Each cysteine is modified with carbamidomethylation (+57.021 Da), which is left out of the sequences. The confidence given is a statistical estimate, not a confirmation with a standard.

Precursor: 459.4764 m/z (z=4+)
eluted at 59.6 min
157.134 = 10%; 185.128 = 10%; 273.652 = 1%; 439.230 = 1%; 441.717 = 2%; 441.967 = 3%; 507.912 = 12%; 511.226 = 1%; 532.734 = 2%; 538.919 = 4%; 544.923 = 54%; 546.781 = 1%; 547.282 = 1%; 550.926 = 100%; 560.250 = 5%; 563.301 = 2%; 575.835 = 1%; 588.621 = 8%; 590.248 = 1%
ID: ALETKLDMEEEERNK
Certainty: 90%
Monoisotopic mass: 1833.8778 Da
Mass error: -0.7 ppm
Explained intensity: 68%
Annotated peaks:
157.13 a2
185.13 b2
273.65 y4^2+
441.72 y14^4+
441.97 y14^4+ iso1
507.91 y12^3+
532.73 y8^2+
550.93 y13^3+
588.62 y14^3+
590.25 y9^2+

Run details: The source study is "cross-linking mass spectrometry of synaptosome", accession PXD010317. The biological material was derived from Mus musculus. Conditions of this sample: run type: fraction series; strain: C57BL/6; material: hippocampus; extract: synaptosome fraction; treatment: DSSO cross-linking; fraction: SCX fraction 18. enzyme=trypsin. Mass spectrometer LTQ Orbitrap Elite, fragmentation CID.